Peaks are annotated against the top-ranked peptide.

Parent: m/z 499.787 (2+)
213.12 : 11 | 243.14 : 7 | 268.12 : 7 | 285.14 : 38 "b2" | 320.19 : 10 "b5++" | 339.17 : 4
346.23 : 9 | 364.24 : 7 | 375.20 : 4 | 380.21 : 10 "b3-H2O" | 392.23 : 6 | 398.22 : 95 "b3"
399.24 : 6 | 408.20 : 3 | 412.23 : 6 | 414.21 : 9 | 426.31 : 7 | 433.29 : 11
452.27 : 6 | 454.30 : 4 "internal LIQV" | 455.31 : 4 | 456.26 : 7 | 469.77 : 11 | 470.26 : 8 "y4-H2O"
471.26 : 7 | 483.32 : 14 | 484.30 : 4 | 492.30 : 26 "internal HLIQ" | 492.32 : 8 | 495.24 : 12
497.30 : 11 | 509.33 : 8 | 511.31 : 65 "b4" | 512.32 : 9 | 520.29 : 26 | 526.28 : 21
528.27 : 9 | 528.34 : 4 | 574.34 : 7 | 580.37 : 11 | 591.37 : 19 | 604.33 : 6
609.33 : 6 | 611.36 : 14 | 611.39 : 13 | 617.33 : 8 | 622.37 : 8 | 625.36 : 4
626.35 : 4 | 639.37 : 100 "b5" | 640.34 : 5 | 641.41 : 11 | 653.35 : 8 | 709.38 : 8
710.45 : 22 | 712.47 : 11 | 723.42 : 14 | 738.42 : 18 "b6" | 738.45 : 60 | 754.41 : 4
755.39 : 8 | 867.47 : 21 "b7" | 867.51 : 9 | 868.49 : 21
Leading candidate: FHLIQVEL
Confidence: 0.95
Formula: C48H75N11O12 | Theoretical neutral mass: 997.5597 Da | Intensity explained: 42% | Bond coverage: 6 of 7 | Precursor neutral mass: 997.559 Da | Order not shown by the fragments: F1-H2

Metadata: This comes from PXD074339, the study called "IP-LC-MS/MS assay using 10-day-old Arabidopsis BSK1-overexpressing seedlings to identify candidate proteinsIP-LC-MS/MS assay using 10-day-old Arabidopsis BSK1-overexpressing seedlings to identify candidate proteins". The specimen is from Arabidopsis thaliana. Sample details: material: seedlings; time: 10 days; extract: anti-GFP immunoprecipitation. Cleaved with trypsin. Spectra were recorded on timsTOF Pro using CID fragmentation.